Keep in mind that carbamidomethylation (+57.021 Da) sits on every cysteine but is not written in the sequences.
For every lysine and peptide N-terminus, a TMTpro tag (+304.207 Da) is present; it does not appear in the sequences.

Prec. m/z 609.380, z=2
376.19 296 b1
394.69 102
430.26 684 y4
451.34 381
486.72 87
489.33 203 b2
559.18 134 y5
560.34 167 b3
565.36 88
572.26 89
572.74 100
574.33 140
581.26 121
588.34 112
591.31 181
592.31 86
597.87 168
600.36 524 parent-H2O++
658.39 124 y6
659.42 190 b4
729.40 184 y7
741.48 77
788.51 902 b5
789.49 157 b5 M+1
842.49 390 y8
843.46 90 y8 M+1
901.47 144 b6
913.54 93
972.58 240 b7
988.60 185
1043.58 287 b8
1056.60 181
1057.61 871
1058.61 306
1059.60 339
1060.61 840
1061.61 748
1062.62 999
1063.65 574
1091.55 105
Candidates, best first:
* ALAVELAAR (0.99)
Modified residues: only the fixed ones | Matched intensity: 40% | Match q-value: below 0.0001 | Observed mass: 1216.745 Da | Order not shown by the fragments: none

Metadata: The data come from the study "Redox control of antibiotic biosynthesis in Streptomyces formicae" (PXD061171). Species sampled: Streptomyces formicae. The proteins were cleaved with trypsin. The instrument was Orbitrap Eclipse, and the fragmentation method was CID. Fragment tolerance: 0.5 m/z.